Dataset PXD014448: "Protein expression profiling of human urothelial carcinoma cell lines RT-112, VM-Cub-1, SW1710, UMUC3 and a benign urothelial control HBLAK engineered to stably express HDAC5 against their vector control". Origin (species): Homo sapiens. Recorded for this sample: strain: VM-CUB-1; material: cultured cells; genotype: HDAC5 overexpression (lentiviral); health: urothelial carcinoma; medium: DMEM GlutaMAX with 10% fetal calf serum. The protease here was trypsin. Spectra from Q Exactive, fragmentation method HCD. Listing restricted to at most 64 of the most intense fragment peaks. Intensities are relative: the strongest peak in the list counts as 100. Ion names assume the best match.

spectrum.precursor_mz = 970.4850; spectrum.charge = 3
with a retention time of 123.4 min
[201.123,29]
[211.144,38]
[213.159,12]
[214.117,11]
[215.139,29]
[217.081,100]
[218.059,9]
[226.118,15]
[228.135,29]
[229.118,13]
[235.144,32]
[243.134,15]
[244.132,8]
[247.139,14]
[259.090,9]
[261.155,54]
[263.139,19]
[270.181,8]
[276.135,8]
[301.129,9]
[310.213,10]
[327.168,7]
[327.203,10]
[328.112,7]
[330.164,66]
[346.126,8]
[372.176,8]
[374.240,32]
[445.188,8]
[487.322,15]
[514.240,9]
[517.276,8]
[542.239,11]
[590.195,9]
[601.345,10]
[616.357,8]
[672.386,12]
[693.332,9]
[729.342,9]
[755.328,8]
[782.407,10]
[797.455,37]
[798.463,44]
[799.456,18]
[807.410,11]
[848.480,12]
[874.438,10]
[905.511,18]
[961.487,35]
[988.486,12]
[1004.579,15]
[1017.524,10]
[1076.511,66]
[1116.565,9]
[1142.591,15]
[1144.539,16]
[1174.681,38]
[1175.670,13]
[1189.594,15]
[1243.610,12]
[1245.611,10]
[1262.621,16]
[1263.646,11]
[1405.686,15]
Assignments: 201.12 internal ID-CO | 213.16 internal LV | 214.12 internal VN | 215.14 internal EL-CO | 217.08 b2 | 228.14 internal IN | 229.12 internal ID | 243.13 internal EL | 244.13 y2-NH3 | 259.09 internal EE | 261.16 y2 | 301.13 internal NW | 327.20 internal LVN | 328.11 internal ESE-H2O | 330.16 b3 | 346.13 internal ESE | 372.18 internal EIE | 374.24 y3 | 487.32 y4 | 616.36 y5 | 729.34 b6 | 874.44 y7 | 961.49 y8 | 988.49 b8-NH3 | 1076.51 y9 | 1116.57 b9-NH3 | 1189.59 y10 | 1245.61 b10-NH3 | 1262.62 b10 | 1405.69 y12
Matches:
1. SELVNWYLKEIESEIDSEEELINK [99%]
Calculated monoisotopic mass: 2908.4230 Da
Intensity explained: 56%
Cleavages seen: 13 of 23
Source protein: DNA replication licensing factor MCM6 (MCM6, Q14566)
Position in protein: 746-769
Organism: Homo sapiens
Order not fixed by the main ion series: S1-E2, V4-W6, Y7-E10, I11-E12, S13-E14, N23-K24